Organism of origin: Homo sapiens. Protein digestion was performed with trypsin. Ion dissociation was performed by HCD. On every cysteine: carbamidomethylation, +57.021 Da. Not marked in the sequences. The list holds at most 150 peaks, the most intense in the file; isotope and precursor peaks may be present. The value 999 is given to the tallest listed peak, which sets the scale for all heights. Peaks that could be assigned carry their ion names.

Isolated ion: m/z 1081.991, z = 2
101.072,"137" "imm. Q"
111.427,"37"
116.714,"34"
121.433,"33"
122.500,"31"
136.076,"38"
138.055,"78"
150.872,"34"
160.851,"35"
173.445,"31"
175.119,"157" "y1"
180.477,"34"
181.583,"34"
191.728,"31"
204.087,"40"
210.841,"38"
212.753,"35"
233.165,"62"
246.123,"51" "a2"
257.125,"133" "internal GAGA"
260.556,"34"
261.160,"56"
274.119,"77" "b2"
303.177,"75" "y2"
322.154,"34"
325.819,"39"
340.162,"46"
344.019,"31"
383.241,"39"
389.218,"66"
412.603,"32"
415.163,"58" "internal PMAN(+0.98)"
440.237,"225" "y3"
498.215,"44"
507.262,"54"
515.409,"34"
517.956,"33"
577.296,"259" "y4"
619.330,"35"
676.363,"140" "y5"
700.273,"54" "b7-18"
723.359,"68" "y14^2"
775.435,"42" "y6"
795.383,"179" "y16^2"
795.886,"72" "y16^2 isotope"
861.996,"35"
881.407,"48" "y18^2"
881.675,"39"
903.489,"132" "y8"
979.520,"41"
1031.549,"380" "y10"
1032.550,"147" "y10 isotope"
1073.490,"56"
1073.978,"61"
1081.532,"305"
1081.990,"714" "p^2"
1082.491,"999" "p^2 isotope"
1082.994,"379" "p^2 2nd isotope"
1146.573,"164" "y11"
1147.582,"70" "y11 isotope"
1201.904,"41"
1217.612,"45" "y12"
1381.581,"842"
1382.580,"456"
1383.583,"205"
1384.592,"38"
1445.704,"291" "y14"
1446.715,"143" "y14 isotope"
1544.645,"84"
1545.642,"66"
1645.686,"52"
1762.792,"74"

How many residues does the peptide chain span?
Residues: 21.

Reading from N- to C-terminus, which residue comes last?
Arginine (R).

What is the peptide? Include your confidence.
SWQGDGSPMAN(+0.98)GAGAVVHHQR
Conf.: very high
Other possibilities: n/a

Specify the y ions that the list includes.
y1, y2, y3, y4, y5, y6, y8, y10, y11, y12, y14, y16 and y18.